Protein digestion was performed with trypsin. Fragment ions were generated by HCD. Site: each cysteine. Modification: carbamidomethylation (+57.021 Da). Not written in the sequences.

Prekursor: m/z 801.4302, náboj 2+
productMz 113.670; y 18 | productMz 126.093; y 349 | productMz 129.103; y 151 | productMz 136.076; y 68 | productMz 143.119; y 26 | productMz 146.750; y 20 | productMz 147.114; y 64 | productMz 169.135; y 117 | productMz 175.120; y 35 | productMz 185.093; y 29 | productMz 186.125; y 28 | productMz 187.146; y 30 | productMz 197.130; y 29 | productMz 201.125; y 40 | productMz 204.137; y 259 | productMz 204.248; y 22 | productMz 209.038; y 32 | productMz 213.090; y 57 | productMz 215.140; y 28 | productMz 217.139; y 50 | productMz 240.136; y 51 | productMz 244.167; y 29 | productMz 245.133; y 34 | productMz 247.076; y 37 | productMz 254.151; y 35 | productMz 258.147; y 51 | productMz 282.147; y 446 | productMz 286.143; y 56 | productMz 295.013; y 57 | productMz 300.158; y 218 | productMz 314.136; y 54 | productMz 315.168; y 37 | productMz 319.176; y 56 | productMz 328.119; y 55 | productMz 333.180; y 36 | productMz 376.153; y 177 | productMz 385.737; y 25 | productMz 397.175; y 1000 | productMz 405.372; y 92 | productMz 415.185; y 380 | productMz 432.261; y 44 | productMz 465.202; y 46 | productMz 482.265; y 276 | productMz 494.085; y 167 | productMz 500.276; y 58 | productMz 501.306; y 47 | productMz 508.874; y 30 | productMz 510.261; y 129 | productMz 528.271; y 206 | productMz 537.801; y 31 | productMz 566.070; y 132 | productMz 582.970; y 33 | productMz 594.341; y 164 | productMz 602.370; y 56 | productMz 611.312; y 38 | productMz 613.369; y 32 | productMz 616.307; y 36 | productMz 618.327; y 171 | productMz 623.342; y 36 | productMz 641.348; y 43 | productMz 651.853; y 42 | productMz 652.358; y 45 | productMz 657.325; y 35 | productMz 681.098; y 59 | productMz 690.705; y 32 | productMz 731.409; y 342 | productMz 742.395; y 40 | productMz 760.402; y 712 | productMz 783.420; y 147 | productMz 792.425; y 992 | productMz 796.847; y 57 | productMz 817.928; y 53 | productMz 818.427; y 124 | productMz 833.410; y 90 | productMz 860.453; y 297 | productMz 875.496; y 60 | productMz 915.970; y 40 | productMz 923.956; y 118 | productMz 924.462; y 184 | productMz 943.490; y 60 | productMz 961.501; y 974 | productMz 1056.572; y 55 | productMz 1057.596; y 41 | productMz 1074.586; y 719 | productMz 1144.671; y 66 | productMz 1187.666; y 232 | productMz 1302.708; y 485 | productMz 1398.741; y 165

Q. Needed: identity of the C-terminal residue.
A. The residue is lysine (K).

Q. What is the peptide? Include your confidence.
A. (ac)-EKDILTELREEGK, secure, 98%

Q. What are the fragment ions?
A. 129.10 -> y1-H2O, 147.11 -> y1, 186.13 -> y2-H2O, 187.15 -> int(LT-CO), 197.13 -> int(LT-H2O), 204.14 -> y2, 215.14 -> int(LT), 282.15 -> b2-H2O, 300.16 -> b2, 315.17 -> y3-H2O, 333.18 -> y3, 397.18 -> b3-H2O, 415.19 -> b3, 500.28 -> a4, 510.26 -> b4-H2O, 528.27 -> b4, 537.80 -> y9++, 594.34 -> y10++, 618.33 -> y5, 623.34 -> b5-H2O, 651.85 -> y11++, 652.36 -> y11++ isotope, 731.41 -> y6, 792.43 -> parent-H2O++, 860.45 -> y7, 943.49 -> y8-H2O, 961.50 -> y8, 1056.57 -> y9-H2O, 1074.59 -> y9, 1187.67 -> y10, 1302.71 -> y11